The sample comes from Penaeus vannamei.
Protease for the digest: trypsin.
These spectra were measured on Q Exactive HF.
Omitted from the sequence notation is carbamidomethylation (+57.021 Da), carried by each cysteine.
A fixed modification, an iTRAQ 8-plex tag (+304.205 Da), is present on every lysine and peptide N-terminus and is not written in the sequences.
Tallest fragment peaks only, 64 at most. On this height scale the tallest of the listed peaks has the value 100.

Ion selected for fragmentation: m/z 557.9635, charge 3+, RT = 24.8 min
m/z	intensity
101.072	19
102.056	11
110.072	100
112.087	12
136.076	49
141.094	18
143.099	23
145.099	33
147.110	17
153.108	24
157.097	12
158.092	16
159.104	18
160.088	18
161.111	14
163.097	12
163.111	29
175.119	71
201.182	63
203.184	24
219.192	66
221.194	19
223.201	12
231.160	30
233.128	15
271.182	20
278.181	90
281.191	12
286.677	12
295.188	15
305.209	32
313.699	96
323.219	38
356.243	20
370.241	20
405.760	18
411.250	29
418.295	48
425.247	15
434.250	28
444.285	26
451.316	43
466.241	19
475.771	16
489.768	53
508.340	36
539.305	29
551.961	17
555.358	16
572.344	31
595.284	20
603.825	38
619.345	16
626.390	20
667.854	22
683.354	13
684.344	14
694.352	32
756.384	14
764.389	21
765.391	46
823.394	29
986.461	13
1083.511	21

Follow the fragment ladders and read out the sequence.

From precursor m/z 557.9635 and charge 3+, the neutral mass comes to 1670.869 Da.

y ions: C-terminus first, starting mass water plus a proton (19.018):
y1 175.119: +156.101 = R
y3 466.241: +291.122 = a gap (could be Q + Y, in either order)
y4 595.284: +129.043 = E
y5 694.352: +99.068 = V
y6 823.394: +129.042 = E
y7 986.461: +163.067 = Y
y8 1083.511: +97.050 = P
What remains between the final y ion and the whole peptide (MH+)? 588.36 = a gap (could be Q + R, after taking off the terminal +304.21, in either order)

What the steps support is (588.36 Da)PYEVE(291.122 Da)R; they leave the rest open.

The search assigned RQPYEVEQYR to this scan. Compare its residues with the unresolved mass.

[iTRAQ8plex]-RQ weighs 588.365, for the gap of 588.36.
QY weighs 291.122, for the gap of 291.122.
Calculated mass 1670.868 Da; observed 1670.869 Da.

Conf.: firm
Fragment assignments:
101.072,immonium Q
102.056,immonium E
112.087,immonium R-17
136.076,immonium Y
158.092,y1-17
175.119,y1
231.160,b1^2
286.677,b2-17^2
295.188,b2^2
425.247,b4^2
466.241,y3
489.768,b5^2
539.305,b6^2
551.961,prec-18^3
572.344,b2-17
595.284,y4
603.825,b7^2
667.854,b8^2
694.352,y5
823.394,y6
986.461,y7
1083.511,y8